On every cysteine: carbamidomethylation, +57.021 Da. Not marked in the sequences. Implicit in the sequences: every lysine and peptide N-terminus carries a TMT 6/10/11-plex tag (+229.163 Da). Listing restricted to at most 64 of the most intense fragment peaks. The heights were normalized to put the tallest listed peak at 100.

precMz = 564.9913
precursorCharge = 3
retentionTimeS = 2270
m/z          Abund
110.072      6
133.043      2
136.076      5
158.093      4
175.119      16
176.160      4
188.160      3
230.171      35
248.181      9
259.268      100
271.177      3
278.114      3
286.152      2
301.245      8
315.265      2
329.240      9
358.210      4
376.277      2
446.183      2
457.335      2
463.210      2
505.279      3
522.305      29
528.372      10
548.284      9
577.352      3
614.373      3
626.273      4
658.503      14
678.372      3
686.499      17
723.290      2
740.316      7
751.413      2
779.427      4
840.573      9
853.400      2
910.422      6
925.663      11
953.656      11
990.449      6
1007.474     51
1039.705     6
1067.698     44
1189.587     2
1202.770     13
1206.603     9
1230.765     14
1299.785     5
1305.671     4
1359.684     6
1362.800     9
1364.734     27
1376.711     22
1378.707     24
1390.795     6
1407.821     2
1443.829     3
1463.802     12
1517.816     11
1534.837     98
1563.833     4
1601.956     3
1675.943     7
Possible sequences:
* VKPGLNYCQR (confidence 0.99)
Monoisotopic mass: 1691.9547 Da
Precursor error: -1.5 ppm
Share of listed intensity explained: 46%
Bonds covered: 9 of 9
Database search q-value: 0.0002
Protein match: Polyketide biosynthesis 3-hydroxy-3-methylglutaryl-ACP synthase PksG (pksG, P40830)
Position in protein: 284-293
Protein's organism: Bacillus subtilis
Residues whose order the peaks leave open: none
Explained peaks: 1007.474: y8 | 1067.698: b6 | 230.171: whole tag | 1364.734: y9 | 686.499: b2 | 175.119: y1 | 1230.765: b7 | 658.503: a2 | 1202.770: a7 | 953.656: b5 | 925.663: a5 | 1362.800: a8 | 840.573: b4 | 329.240: b1 | 301.245: a1 | 740.316: y5 | 1039.705: a6 | 1390.795: b8 | 910.422: y7 | 990.449: y8-NH3 | 136.076: immonium Y | 626.273: y4 | 158.093: y1-NH3 | 723.290: y5-NH3 | 853.400: y6 | 286.152: y2-NH3 | 751.413: b9-NH3^2 | 446.183: y3-NH3 | 133.043: immonium C(cam) | 463.210: y3

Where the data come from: Organism(s): Bacillus subtilis PY79. Experimental condition: strain: PY79; material: mature spores; extract: high pH reversed-phase peptide fraction; fraction: 7. Digest: trypsin. The spectra were recorded on Orbitrap Fusion.